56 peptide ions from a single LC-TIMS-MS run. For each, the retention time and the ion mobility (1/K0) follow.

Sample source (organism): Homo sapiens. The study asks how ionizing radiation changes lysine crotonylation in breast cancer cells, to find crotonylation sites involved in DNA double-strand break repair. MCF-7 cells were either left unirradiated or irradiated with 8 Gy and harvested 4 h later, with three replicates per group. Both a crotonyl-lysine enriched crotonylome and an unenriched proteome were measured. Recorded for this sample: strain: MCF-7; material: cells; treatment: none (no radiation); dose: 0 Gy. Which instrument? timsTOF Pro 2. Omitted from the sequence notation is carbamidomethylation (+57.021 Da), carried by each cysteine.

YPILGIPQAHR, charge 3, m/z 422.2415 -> 1/K0 0.777, RT 31.3 min
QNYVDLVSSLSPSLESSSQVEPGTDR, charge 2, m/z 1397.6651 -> 1/K0 1.352, RT 68.1 min
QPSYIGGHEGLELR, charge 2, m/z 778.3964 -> 1/K0 1.076, RT 25.2 min
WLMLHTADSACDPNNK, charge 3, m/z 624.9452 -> 1/K0 0.852, RT 29.6 min
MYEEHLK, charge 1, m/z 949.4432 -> 1/K0 1.090, RT 5.7 min
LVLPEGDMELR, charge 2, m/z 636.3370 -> 1/K0 0.961, RT 47.0 min
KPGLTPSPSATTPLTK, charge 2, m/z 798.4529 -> 1/K0 1.070, RT 18.0 min
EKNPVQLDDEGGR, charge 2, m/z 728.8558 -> 1/K0 0.969, RT 8.7 min
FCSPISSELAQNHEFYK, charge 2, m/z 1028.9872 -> 1/K0 1.206, RT 43.5 min
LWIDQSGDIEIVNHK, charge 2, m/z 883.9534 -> 1/K0 1.145, RT 49.3 min
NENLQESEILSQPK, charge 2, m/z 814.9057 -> 1/K0 1.081, RT 27.3 min
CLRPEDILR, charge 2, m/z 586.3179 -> 1/K0 0.970, RT 27.7 min
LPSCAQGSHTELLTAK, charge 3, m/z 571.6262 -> 1/K0 0.849, RT 16.7 min
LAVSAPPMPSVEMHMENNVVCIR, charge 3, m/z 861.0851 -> 1/K0 0.991, RT 61.5 min
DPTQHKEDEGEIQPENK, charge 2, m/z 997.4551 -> 1/K0 1.140, RT 5.9 min
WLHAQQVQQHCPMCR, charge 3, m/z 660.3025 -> 1/K0 0.900, RT 11.4 min
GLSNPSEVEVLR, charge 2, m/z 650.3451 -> 1/K0 0.947, RT 31.4 min
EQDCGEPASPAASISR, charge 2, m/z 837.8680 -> 1/K0 1.057, RT 14.0 min
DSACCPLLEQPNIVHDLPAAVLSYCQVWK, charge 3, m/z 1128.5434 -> 1/K0 1.090, RT 82.8 min
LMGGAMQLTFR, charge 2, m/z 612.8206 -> 1/K0 0.927, RT 46.6 min
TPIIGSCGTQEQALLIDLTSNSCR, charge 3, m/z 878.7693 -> 1/K0 1.103, RT 71.0 min
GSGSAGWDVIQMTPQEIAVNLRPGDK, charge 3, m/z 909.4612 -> 1/K0 1.022, RT 71.1 min
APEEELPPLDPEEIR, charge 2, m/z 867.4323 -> 1/K0 1.098, RT 51.8 min
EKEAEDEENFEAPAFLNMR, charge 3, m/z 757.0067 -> 1/K0 0.903, RT 51.9 min
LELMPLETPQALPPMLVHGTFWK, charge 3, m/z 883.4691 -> 1/K0 0.999, RT 82.5 min
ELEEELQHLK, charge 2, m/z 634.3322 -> 1/K0 0.962, RT 25.5 min
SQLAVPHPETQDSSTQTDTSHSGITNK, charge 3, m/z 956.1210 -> 1/K0 0.995, RT 16.6 min
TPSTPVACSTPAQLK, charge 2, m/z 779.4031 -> 1/K0 1.038, RT 20.5 min
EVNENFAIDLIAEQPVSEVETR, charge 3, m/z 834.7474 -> 1/K0 0.972, RT 75.2 min
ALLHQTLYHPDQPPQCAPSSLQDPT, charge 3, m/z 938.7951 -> 1/K0 1.032, RT 37.8 min
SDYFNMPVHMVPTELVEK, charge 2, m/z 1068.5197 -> 1/K0 1.214, RT 64.3 min
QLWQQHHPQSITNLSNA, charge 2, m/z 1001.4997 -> 1/K0 1.184, RT 27.5 min
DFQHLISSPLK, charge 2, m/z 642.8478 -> 1/K0 0.973, RT 44.8 min
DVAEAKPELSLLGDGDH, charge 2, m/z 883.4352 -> 1/K0 1.121, RT 43.2 min
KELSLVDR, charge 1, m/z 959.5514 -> 1/K0 1.131, RT 16.4 min
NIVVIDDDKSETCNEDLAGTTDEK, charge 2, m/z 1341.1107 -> 1/K0 1.338, RT 31.2 min
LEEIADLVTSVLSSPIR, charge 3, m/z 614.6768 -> 1/K0 0.912, RT 86.3 min
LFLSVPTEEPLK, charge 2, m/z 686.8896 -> 1/K0 1.023, RT 56.8 min
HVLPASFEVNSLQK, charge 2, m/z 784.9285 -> 1/K0 1.082, RT 33.9 min
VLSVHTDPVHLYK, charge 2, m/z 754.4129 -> 1/K0 1.069, RT 24.2 min
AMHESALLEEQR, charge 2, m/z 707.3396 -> 1/K0 0.975, RT 11.9 min
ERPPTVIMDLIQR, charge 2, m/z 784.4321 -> 1/K0 1.062, RT 53.2 min
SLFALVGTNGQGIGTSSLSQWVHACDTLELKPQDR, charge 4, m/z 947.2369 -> 1/K0 1.177, RT 77.8 min
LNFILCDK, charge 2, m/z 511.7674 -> 1/K0 0.857, RT 40.2 min
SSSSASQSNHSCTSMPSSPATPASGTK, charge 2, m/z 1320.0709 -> 1/K0 1.244, RT 8.1 min
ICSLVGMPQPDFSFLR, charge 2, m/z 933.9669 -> 1/K0 1.145, RT 78.1 min
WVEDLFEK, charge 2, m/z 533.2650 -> 1/K0 0.873, RT 47.7 min
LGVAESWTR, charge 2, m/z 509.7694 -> 1/K0 0.857, RT 24.0 min
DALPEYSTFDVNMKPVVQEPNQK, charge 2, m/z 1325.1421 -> 1/K0 1.345, RT 54.1 min
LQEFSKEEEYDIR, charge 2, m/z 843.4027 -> 1/K0 1.172, RT 23.1 min
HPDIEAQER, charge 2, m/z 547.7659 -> 1/K0 0.873, RT 3.7 min
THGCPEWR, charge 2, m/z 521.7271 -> 1/K0 0.831, RT 1.8 min
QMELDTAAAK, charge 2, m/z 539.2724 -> 1/K0 0.891, RT 12.0 min
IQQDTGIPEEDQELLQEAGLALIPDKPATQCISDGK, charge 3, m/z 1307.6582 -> 1/K0 1.186, RT 78.9 min
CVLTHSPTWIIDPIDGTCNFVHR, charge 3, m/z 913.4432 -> 1/K0 1.119, RT 63.5 min
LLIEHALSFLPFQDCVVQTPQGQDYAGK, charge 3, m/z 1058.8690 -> 1/K0 1.026, RT 79.3 min